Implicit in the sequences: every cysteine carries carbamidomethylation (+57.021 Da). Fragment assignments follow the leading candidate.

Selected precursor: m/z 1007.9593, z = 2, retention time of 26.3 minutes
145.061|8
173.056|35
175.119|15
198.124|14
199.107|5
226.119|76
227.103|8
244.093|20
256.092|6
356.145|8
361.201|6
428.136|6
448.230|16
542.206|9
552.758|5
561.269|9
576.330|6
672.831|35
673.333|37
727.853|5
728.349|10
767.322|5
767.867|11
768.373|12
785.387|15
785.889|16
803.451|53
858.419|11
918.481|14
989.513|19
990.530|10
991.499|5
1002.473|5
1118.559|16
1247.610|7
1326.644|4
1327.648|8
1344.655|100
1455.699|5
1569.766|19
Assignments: 145.061 -> a1 | 173.056 -> b1 | 175.119 -> y1 | 198.124 -> int. PQ-CO | 199.107 -> int. PE-CO | 226.119 -> int. PQ | 227.103 -> int. PE | 244.093 -> b2 | 356.145 -> int. PEE | 361.201 -> y2 | 448.230 -> y3 | 542.206 -> int. PEEAD | 576.330 -> y4 | 672.831 -> y12++ | 673.333 -> y12++ isotope | 727.853 -> y13-H2O++ | 728.349 -> y13-NH3++ | 785.387 -> y14++ | 785.889 -> y14++ isotope | 803.451 -> y7 | 918.481 -> y8 | 989.513 -> y9 | 1118.559 -> y10 | 1247.610 -> y11 | 1326.644 -> y12-H2O | 1344.655 -> y12 | 1455.699 -> y13-NH3 | 1569.766 -> y14
Suggested sequence: (+43.01)-EASDPQPEEADGGLKSWR
Reliability: 0.99
Molecular formula: C84H127N25O33
Intensity explained: 86%
Bond coverage: 13 of 17
Residues whose order the peaks leave open: S3-D4, P5-Q6, G12-L14

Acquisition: The sample was obtained from Homo sapiens. Experimental condition: material: lung tissue; clinical group: lung squamous cell carcinoma tumor; method: label-free LC-MS/MS, Q Exactive, basic reversed-phase fractionation; fraction: bRPLC fraction 11. Proteins were digested with trypsin. Peptide fragmentation: HCD.